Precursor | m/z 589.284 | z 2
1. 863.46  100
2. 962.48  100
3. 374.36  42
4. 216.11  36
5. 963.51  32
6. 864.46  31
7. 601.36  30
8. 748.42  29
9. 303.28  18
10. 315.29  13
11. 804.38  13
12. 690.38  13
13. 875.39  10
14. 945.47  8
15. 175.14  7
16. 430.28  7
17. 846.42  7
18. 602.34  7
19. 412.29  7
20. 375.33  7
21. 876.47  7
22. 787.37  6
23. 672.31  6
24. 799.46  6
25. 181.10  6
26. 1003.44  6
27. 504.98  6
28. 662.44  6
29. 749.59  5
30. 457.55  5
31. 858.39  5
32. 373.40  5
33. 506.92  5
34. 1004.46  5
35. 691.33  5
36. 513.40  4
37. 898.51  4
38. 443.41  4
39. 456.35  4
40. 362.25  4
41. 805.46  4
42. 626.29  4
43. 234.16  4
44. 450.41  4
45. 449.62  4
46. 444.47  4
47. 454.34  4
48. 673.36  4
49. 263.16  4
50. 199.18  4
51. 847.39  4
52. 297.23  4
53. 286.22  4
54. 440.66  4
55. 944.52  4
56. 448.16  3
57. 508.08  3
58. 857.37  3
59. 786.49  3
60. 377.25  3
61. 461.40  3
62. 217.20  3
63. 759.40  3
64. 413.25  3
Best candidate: SQVDM(+15.99)LNAQR (99%)
Modifications: oxidation on M5
Intensity explained: 82%
Bonds covered: 8 of 9
Source protein: FHA domain-containing protein (B9G79_15955, A0A1Z3NBW1)
Location: 485-494
Residues whose order the peaks leave open: S1-Q2
Assigned peaks:
- 175.14: y1
- 199.18: b2-NH3
- 216.11: b2
- 286.22: y2-NH3
- 297.23: b3-H2O
- 303.28: y2
- 315.29: b3
- 374.36: y3
- 375.33: y3 isotope
- 412.29: b4-H2O
- 430.28: b4
- 601.36: y5
- 602.34: y5 isotope
- 672.31: b6-H2O
- 690.38: b6
- 691.33: b6 isotope
- 748.42: y6
- 749.59: y6 isotope
- 787.37: b7-NH3
- 804.38: b7
- 805.46: b7 isotope
- 846.42: y7-NH3
- 857.37: b8-H2O
- 858.39: b8-NH3
- 863.46: y7
- 864.46: y7 isotope
- 875.39: b8
- 876.47: b8 isotope
- 944.52: y8-H2O
- 945.47: y8-NH3
- 962.48: y8
- 963.51: y8 isotope
- 1003.44: b9
- 1004.46: b9 isotope

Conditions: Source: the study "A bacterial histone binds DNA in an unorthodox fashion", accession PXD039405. Experimental condition: organism: Bdellovibrio bacteriovorus; material: cells; extract: sucrose gradient top fraction (soluble cytosolic proteins); method: LTQ Orbitrap Velos, CID, 120 min stepped gradient. Protease used: trypsin. Peptide fragmentation: CID. Fragment tolerance: 0.5 m/z.